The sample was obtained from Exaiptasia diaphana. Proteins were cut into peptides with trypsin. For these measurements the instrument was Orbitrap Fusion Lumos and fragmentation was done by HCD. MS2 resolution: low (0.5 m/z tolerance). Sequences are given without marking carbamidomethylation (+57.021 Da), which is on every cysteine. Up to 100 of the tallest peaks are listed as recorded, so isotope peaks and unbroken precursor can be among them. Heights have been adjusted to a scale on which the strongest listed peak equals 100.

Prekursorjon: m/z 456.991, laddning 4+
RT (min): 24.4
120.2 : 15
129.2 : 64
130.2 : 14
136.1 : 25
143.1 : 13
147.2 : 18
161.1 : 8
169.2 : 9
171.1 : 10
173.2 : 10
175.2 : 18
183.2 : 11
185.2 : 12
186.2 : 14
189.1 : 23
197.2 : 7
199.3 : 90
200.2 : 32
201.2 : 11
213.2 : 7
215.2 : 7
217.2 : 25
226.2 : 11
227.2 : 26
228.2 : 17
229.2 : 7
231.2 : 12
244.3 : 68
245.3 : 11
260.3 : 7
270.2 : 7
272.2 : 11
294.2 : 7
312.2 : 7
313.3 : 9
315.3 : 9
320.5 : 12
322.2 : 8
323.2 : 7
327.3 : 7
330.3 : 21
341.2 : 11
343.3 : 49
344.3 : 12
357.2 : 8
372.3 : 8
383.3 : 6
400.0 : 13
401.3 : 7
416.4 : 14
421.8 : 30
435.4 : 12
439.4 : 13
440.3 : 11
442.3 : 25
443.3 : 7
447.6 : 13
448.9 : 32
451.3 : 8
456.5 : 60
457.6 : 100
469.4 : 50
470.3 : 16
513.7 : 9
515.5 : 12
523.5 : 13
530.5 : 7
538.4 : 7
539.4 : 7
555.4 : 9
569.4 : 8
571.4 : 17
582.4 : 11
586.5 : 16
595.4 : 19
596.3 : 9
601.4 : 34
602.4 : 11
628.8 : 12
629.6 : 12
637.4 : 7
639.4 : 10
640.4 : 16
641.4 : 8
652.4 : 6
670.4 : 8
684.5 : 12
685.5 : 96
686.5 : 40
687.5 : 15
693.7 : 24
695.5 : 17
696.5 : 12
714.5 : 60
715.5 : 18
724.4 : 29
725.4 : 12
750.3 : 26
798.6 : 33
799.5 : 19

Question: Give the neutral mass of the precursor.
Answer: 1823.935 Da, calculated as (m/z − 1.00728) × 4.

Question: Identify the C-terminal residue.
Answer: Arginine (R)

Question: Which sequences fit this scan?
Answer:
  LNVLEDDLDKTHKER: 99%

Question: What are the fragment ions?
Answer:
| m/z | ion |
|---|---|
| 175.2 | y1 |
| 327.3 | b3 |
| 571.4 | y9 2+ or y14 3+ |
| 628.8 | y10 2+ or b11 2+ |
| 652.4 | y5-H2O |
| 670.4 | y5 |
| 684.5 | b6 or y11-H2O 2+ |
| 693.7 | y11 2+ |
| 798.6 | y6 |

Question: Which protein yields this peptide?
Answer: Uncharacterized protein (A0A913XCH2), residues 685 to 699; the same sequence is also encoded elsewhere (other genes: 1).